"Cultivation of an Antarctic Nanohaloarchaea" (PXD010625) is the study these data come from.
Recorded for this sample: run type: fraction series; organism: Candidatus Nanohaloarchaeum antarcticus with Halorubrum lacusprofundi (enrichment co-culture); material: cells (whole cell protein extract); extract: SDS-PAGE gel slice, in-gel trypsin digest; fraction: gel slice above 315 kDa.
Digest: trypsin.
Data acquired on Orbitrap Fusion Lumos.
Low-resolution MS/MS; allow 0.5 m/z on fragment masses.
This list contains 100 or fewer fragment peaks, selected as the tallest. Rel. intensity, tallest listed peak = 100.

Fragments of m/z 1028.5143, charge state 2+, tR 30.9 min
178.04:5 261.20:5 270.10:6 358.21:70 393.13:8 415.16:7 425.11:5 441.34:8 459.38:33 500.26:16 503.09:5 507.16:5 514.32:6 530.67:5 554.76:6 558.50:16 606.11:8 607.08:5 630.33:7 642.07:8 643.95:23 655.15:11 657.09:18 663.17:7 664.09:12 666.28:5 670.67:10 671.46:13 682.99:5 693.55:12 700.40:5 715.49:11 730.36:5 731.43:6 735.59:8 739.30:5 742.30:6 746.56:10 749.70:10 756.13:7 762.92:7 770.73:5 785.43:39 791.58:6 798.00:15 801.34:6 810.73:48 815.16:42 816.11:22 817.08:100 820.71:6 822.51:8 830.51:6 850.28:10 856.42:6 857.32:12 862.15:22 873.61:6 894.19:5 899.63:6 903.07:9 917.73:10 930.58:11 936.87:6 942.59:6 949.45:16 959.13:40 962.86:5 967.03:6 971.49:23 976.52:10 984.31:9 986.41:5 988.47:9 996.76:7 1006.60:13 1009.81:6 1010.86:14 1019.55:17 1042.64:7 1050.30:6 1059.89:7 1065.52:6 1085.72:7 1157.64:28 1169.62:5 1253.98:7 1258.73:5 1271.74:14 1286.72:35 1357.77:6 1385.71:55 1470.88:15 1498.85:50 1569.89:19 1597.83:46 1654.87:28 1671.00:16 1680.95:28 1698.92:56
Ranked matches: {"LRDDGLDADADEVIVTPGGK": "99%"}
Mods: none; Error: +1.0 ppm; Intensity explained: 47%; Backbone bonds with an ion: 13 of 19; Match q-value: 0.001; Measured neutral mass: 2055.014 Da
Annotation:
- y3+, 261.20
- y4+, 358.21
- y5-H2O+, 441.34
- y5+, 459.38
- b4+, 500.26
- y6+, 558.50
- b12++, 643.95
- y7+, 671.46
- b13++, 693.55
- b7+, 785.43
- b16++, 850.28
- b8+, 856.42
- y18++, 894.19
- y9+, 899.63
- b9+, 971.49
- y10-H2O+, 996.76
- precursor-H2O++, 1019.55
- b10+, 1042.64
- y11+, 1085.72
- b11+, 1157.64
- a12+, 1258.73
- y13+, 1271.74
- b12+, 1286.72
- a13+, 1357.77
- b13+, 1385.71
- b14+, 1498.85
- a15+, 1569.89
- b15+, 1597.83
- y17-NH3+, 1654.87
- b16-H2O+, 1680.95
- b16+, 1698.92